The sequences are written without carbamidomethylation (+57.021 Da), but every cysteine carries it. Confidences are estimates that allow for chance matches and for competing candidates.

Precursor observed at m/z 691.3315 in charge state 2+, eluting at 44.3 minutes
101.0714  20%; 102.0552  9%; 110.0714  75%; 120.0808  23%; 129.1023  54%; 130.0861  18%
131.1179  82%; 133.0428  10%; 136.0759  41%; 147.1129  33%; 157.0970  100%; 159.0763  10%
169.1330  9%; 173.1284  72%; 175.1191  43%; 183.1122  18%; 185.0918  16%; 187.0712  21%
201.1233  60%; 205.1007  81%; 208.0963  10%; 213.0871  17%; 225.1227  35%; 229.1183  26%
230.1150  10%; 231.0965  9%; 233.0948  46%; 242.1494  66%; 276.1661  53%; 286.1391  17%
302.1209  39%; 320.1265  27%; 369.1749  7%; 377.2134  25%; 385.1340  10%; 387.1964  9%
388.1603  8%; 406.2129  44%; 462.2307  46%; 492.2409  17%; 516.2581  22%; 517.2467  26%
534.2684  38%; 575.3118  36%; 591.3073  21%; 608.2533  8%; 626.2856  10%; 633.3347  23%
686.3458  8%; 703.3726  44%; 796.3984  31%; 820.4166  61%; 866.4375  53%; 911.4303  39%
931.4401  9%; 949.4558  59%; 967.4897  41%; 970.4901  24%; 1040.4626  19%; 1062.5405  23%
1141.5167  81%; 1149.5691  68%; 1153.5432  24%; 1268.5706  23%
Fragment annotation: {"175.12": "y1 +R", "276.17": "y2 +T", "462.23": "y4 +GE", "575.31": "y5 +I", "703.37": "y6 +Q", "866.44": "y7 +Y", "967.49": "y8 +T", "1153.54": "y10 +GE", "1268.57": "y11 +D", "229.12": "b2 +LD", "286.14": "b3 +G", "387.20": "y3-H2O", "686.35": "y6-NH3", "626.29": "y11-NH3++", "201.12": "a2", "101.07": "immonium Q", "102.06": "immonium E", "136.08": "immonium Y"}
Leading candidate: LDGETYQIGETR
Estimated confidence: very high, 99%
Modifications: none
Explained intensity: 27%
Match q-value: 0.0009
Protein: Uncharacterized protein (DPMN_083226, A0A9D4BI20)
Residues: 233-244
Order not fixed by the main ion series: G9-E10

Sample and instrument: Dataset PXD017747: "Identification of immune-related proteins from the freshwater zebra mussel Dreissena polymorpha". Origin (species): Dreissena polymorpha. The digesting enzyme was trypsin. These spectra were measured on Q Exactive HF.